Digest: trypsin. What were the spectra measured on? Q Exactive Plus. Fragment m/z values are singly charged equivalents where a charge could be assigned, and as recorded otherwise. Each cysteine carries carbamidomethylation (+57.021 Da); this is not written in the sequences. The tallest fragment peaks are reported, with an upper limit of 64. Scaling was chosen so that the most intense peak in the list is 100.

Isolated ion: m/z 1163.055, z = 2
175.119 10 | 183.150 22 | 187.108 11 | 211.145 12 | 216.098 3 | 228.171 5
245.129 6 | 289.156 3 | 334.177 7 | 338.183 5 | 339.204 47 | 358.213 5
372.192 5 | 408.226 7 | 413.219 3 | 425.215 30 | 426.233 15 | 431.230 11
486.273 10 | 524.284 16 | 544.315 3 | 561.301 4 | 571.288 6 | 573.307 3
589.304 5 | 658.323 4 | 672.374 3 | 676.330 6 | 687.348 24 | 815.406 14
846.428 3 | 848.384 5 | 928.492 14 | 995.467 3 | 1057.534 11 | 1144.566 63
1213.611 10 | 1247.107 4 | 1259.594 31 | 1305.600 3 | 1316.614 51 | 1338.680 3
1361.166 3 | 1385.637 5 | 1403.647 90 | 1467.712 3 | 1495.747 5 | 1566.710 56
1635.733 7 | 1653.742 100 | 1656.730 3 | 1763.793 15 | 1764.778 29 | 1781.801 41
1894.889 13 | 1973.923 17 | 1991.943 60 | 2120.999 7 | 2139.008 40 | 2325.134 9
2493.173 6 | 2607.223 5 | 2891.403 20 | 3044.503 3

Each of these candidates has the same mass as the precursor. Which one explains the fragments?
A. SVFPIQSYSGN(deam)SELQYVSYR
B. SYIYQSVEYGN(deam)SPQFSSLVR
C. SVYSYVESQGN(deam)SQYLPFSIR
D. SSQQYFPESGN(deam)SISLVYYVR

(A)
How many b and y ions match? 23 for A, 2 for B, 3 for C and 2 for D.

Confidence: 99%
Annotated peaks:
175.119 → y1
338.183 → y2
425.215 → y3
524.284 → y4
687.348 → y5
815.406 → y6
928.492 → y7
1057.534 → y8
1144.566 → y9
1259.594 → y10
1316.614 → y11
1403.647 → y12
1566.710 → y13
1653.742 → y14
1781.801 → y15
1894.889 → y16
1991.943 → y17
2139.008 → y18
187.108 → b2
334.177 → b3
431.230 → b4
544.315 → b5
672.374 → b6
1385.637 → y12-H2O
1635.733 → y14-H2O
1763.793 → y15-H2O
1764.778 → y15-NH3
1973.923 → y17-H2O
2120.999 → y18-H2O
413.219 → b4-H2O
183.150 → PI-CO internal
211.145 → PI internal
216.098 → QS internal
245.129 → FP internal
339.204 → PIQ internal
358.213 → FPI internal
426.233 → PIQS internal
486.273 → FPIQ internal
676.330 → PIQSYS internal